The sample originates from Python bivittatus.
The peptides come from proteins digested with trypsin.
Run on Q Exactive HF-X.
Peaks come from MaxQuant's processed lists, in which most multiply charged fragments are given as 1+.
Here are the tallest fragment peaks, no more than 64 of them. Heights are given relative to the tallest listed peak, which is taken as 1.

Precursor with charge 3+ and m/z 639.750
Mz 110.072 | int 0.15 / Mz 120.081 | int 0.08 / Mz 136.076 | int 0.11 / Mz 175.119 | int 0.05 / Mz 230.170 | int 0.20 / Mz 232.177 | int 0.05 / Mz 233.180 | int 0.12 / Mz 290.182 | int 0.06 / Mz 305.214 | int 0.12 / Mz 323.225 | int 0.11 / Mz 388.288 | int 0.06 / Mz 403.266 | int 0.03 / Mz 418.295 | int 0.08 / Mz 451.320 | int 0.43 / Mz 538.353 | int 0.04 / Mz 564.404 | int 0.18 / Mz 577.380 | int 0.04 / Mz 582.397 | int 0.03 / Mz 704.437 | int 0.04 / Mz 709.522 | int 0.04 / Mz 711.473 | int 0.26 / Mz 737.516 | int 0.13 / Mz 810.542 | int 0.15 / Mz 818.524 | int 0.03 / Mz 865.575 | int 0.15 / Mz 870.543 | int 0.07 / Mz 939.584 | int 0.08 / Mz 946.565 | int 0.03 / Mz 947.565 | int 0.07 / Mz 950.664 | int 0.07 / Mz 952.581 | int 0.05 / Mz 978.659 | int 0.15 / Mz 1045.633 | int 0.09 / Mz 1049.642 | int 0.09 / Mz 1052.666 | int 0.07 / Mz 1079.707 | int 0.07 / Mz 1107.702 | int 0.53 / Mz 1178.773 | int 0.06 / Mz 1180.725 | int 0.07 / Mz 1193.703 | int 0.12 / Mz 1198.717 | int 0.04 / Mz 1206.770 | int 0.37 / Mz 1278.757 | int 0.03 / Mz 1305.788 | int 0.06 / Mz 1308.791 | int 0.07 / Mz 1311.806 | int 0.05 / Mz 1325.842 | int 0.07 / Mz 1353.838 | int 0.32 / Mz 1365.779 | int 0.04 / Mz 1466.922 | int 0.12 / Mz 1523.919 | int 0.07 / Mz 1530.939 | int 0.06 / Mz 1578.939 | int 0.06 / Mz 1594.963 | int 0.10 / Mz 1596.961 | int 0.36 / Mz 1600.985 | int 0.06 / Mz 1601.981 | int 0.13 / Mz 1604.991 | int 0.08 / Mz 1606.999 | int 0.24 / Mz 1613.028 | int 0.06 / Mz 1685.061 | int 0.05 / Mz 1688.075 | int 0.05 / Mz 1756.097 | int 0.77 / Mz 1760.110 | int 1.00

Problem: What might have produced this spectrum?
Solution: (+304.21)-K(+304.21)QLEVFIK(+304.21)
P(correct): 99%

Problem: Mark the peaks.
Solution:
ion	m/z
imm(F)	120.081
whole tag	305.214
y1	451.320
y2	564.404
a1	709.522
y3	711.473
b1	737.516
y4	810.542
b2	865.575
y5	939.584
a3	950.664
b3	978.659
y6	1052.666
a4	1079.707
b4	1107.702
a5	1178.773
y7	1180.725
b5	1206.770
a6	1325.842
b6	1353.838
b7	1466.922